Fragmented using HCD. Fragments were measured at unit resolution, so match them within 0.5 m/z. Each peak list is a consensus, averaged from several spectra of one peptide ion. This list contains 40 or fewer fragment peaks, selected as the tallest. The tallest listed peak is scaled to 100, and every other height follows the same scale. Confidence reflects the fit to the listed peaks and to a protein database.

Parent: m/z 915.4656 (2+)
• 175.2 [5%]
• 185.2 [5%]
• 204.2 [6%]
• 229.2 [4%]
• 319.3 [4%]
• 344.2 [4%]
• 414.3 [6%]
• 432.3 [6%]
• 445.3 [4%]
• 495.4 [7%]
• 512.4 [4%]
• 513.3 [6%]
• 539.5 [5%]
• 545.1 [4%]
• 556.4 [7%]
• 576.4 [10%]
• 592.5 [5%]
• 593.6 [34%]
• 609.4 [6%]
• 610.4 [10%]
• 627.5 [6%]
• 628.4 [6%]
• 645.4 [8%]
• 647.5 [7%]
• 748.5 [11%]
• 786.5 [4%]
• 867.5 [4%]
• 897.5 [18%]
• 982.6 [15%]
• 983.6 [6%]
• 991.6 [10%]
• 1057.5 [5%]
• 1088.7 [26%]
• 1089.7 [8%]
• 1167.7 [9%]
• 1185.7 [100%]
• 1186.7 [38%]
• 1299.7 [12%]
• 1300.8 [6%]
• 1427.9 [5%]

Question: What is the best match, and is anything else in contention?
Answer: {"VTTTGANPPGSVTAGSIDGK": "99%"}

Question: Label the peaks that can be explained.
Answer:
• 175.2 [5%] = n/a
• 185.2 [5%] = n/a
• 204.2 [6%] = y2
• 229.2 [4%] = n/a
• 319.3 [4%] = y3
• 344.2 [4%] = n/a
• 414.3 [6%] = y4-H2O
• 432.3 [6%] = n/a
• 445.3 [4%] = n/a
• 495.4 [7%] = n/a
• 512.4 [4%] = n/a
• 513.3 [6%] = b6-H2O
• 539.5 [5%] = n/a
• 545.1 [4%] = y12 2+
• 556.4 [7%] = n/a
• 576.4 [10%] = y6
• 592.5 [5%] = n/a
• 593.6 [34%] = y13 2+
• 609.4 [6%] = n/a
• 610.4 [10%] = n/a
• 627.5 [6%] = b7-H2O
• 628.4 [6%] = n/a
• 645.4 [8%] = b7
• 647.5 [7%] = y7
• 748.5 [11%] = y8
• 786.5 [4%] = n/a
• 867.5 [4%] = n/a
• 897.5 [18%] = n/a
• 982.6 [15%] = n/a
• 983.6 [6%] = n/a
• 991.6 [10%] = y11
• 1057.5 [5%] = n/a
• 1088.7 [26%] = y12
• 1089.7 [8%] = y12 iso1
• 1167.7 [9%] = y13-H2O
• 1185.7 [100%] = y13
• 1186.7 [38%] = y13 iso1
• 1299.7 [12%] = y14
• 1300.8 [6%] = y14 iso1
• 1427.9 [5%] = y16

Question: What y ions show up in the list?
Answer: y2, y3, y6, y7, y8, y11, y12, y13, y14 and y16.

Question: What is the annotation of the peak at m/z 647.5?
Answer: That's y7 at m/z 647.5, in other words the last 7 residues (AGSIDGK), charge 1+.